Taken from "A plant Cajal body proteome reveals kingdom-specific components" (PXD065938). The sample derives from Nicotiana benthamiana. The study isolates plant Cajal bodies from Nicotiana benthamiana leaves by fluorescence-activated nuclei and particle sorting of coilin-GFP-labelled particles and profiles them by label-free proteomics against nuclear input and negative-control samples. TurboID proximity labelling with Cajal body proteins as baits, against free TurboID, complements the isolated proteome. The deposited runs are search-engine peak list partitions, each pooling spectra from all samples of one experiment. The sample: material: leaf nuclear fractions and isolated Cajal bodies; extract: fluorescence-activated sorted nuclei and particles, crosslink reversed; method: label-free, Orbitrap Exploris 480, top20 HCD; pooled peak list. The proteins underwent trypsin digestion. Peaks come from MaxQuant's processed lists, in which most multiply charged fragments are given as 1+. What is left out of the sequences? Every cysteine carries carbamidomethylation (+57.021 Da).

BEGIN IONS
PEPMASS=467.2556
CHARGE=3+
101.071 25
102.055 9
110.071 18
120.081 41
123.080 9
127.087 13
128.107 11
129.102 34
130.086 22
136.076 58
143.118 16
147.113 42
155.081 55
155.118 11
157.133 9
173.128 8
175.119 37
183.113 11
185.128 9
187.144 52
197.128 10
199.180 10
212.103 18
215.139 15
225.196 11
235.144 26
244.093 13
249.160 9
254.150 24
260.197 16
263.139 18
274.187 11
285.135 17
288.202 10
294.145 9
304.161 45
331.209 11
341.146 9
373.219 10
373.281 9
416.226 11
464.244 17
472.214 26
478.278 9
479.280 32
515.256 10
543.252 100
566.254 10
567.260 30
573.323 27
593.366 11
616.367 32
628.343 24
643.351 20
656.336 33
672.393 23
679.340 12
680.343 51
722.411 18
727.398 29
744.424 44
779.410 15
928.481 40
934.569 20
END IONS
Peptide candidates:
  GREEALQDQLLK	99%
Elemental formula: C59H102N18O21
Monoisotopic mass: 1398.7467 Da
Matched intensity: 35%
Bonds covered: 7 of 11
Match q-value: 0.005
Precursor neutral mass: 1398.745 Da
Order taken from the database: G1-E4, D8-Q9
Fragment matches: b5 (543.252), y3 2+ (187.144), y6 (744.424), y1 (147.113), y1-H2O (129.102), b6 (656.336), y5 (616.367), y6-NH3 (727.398), b4 (472.214), imm. Q (101.071), a6 (628.343), y1-NH3 (130.086), y2 (260.197), a5 (515.256), y3 (373.281), imm. E (102.055)